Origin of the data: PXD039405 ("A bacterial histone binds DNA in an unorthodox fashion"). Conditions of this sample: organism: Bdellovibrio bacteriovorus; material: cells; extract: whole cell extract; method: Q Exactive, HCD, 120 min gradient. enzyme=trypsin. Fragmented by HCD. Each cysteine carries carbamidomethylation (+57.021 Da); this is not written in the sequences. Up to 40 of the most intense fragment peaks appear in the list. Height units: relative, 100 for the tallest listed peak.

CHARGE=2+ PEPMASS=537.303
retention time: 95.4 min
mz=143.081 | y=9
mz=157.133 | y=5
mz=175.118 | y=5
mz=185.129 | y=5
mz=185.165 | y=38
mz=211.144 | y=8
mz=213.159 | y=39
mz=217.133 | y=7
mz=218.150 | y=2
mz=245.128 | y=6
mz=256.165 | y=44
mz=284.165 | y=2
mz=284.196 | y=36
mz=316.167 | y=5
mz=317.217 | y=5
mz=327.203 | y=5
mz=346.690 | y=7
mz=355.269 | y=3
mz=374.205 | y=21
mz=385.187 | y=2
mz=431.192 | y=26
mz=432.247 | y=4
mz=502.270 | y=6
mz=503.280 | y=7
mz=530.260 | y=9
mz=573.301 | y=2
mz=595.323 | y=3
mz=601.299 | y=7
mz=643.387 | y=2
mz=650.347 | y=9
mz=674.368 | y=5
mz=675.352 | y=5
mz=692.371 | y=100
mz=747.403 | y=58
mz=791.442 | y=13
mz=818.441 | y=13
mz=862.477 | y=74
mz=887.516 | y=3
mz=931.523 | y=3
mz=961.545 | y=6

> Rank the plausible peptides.
  AALAPFADVAK | 0.99

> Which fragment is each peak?
y(7) = 747.403, b(3) = 256.165, internal PFAD = 431.192, y(7)++ = 374.205, y(8) = 818.441, y(6) = 650.347, internal PFADV = 530.260, b(2) = 143.081, internal PFADVA = 601.299, y(5) = 503.280, internal APF = 316.167, y(3) = 317.217, b(4) = 327.203, y(4) = 432.247, y(9) = 931.523, y(2) = 218.150

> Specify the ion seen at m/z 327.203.
What appears at m/z 327.203 is b(4), namely the first 4 residues (AALA), charge 1+.

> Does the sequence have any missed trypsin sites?
Missed cleavages: none.